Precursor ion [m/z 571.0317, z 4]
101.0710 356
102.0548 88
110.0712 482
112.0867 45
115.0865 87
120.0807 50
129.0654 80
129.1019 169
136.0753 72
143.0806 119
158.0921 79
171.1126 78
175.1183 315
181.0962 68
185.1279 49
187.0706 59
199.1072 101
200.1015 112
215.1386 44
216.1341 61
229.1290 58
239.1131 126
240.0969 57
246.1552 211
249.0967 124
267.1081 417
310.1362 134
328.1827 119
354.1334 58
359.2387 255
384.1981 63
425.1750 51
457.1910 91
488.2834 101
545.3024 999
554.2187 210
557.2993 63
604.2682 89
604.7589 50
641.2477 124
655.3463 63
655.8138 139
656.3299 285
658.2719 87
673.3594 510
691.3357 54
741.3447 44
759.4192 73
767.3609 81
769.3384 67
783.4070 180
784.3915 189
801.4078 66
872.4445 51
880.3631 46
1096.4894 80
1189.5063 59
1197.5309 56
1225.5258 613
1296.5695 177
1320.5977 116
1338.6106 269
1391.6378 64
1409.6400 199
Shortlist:
1. HESAESKPTEEIAAQQGEIAR 0.99
Elemental formula: C94H153N29O37
Calculated monoisotopic mass: 2280.0982 Da
Share of listed intensity explained: 84%
Cleavages seen: 16 of 20
Precursor neutral mass: 2280.098 Da
Annotation: {"101.0710": "immonium Q", "102.0548": "immonium E", "110.0712": "immonium H", "112.0867": "immonium R-NH3", "115.0865": "internal AA-CO", "143.0806": "internal AA", "158.0921": "y1-NH3+", "171.1126": "internal PT-CO", "175.1183": "y1+", "181.0962": "internal PT-H2O", "185.1279": "internal IA", "187.0706": "internal GE", "199.1072": "internal PT", "200.1015": "internal AQ", "216.1341": "internal SK", "229.1290": "y2-NH3+", "239.1131": "a2+", "246.1552": "y2+", "249.0967": "b2-H2O+", "267.1081": "b2+", "328.1827": "y6-H2O++", "359.2387": "y3+", "425.1750": "b4+", "457.1910": "internal PTEE", "488.2834": "y4+", "545.3024": "y5+", "554.2187": "b5+", "604.2682": "b11-H2O++", "604.7589": "b11-NH3++", "641.2477": "b6+", "655.3463": "y6-H2O+", "656.3299": "y6-NH3+", "673.3594": "y6+", "741.3447": "a7+", "769.3384": "b7+", "783.4070": "y7-H2O+", "784.3915": "y7-NH3+", "801.4078": "y7+", "872.4445": "y8+", "1096.4894": "b10+", "1197.5309": "a11+", "1225.5258": "b11+", "1320.5977": "b12-H2O+", "1338.6106": "b12+", "1391.6378": "b13-H2O+", "1409.6400": "b13+"}

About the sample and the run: Protease: trypsin. The instrument used was Q Exactive. Note that fragments of known charge are reported as if singly charged.